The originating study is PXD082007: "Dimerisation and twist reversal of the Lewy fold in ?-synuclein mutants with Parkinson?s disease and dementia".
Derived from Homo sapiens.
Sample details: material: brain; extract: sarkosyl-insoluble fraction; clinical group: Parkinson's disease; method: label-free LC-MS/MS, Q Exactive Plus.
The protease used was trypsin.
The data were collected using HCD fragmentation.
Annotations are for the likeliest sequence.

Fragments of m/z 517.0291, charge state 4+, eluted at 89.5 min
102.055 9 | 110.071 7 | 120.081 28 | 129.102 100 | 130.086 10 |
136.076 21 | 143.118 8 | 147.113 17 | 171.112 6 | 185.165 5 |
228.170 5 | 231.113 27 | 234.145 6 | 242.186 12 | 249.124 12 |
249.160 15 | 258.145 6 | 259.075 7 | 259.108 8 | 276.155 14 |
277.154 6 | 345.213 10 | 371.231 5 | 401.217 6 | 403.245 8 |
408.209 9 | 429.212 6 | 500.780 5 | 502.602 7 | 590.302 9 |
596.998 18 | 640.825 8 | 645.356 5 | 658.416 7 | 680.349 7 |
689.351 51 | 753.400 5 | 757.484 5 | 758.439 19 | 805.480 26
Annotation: 147.113 y1, 234.145 y2, 408.209 y4, 590.302 y12^2+, 640.825 y13^2+, 689.351 y14^2+, 753.400 y15^2+, 502.602 y15^3+, 596.998 y18^3+, 129.102 y1-18, 130.086 y1-17, 680.349 y14-18^2+, 259.108 b2-18, 429.212 b4-18, 102.055 a1, 249.124 a2, 258.145 internal SGL, 120.081 F immonium
Best hit: EFGLLKPTSARSGLAESSSK
Reliability: 90%
Modifications: none | Error: +1.0 ppm | Matched intensity: 58% | Bond coverage: 8 of 19 | Protein's organism: Homo sapiens | Precursor neutral mass: 2064.087 Da | Residues the ladder does not order: E1-F2, G3-L5, S9-E16